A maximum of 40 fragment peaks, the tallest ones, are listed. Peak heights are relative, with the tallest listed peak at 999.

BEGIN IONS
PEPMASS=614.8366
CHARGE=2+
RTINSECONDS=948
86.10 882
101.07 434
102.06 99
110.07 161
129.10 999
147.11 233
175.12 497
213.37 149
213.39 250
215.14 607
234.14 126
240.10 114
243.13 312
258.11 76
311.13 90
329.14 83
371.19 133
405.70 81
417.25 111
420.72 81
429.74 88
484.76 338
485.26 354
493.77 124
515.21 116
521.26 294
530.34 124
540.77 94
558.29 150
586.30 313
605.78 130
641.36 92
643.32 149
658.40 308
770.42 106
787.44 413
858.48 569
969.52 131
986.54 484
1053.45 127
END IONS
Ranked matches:
  IEQAEQINRK | firm, 99%
PTMs: none
Chemical formula: C51H89N17O18
Theoretical neutral mass: 1227.6571 Da
Cleavages seen: 8 of 9
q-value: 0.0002
Order not shown by the fragments: N8-R9
Fragment assignments:
* 129.10 = y1-H2O
* 86.10 = immonium L/I
* 215.14 = a2
* 858.48 = y7
* 986.54 = y8
* 101.07 = immonium Q
* 787.44 = y6
* 485.26 = y8-NH3++
* 484.76 = y8-H2O++
* 243.13 = b2
* 658.40 = y5
* 147.11 = y1
* 558.29 = y9++
* 371.19 = b3
* 969.52 = y8-NH3
* 530.34 = y4
* 493.77 = y8++
* 240.10 = internal EQ-H2O
* 417.25 = y3
* 770.42 = y6-NH3
* 102.06 = immonium E
* 641.36 = y5-NH3
* 311.13 = internal EQA-H2O
* 429.74 = y7++
* 329.14 = internal EQA
* 258.11 = internal EQ

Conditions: Organism of origin: Dreissena polymorpha. The protein sample was treated with trypsin for digestion. Run on Q Exactive.